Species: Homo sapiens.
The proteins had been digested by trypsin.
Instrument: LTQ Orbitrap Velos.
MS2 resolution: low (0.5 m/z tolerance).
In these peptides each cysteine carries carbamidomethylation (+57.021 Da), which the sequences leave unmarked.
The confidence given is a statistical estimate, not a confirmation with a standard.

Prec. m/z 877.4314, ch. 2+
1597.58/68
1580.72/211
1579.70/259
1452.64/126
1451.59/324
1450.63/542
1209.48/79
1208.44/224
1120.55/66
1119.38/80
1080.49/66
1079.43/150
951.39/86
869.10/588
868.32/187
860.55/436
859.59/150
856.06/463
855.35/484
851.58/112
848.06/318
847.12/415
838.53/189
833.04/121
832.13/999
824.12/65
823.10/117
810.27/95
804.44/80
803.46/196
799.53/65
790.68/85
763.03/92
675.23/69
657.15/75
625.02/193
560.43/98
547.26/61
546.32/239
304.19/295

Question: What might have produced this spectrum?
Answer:
* TKFEECRKEIEER: secure, 99%

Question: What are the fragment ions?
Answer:
ion	m/z
y2+	304.19
y4+	546.32
y4+ isotope	547.26
y8++	560.43
y9++	625.02
y5-H2O+	657.15
y5+	675.23
y11++	763.03
b12++	790.68
y6+	803.46
y6+ isotope	804.44
p-H2O++	868.32
b7+	951.39
b8+	1079.43
b8+ isotope	1080.49
y8+	1119.38
y8+ isotope	1120.55
b9+	1208.44
b9+ isotope	1209.48
b11+	1450.63
b11+ isotope	1451.59
b12+	1579.70
b12+ isotope	1580.72

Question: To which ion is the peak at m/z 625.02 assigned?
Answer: mz=625.02; ion=y9++; description=the last 9 residues (ECRKEIEER), charge 2+

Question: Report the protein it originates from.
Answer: Ran-specific GTPase-activating protein (RANBP1, P43487), residues 153 to 165.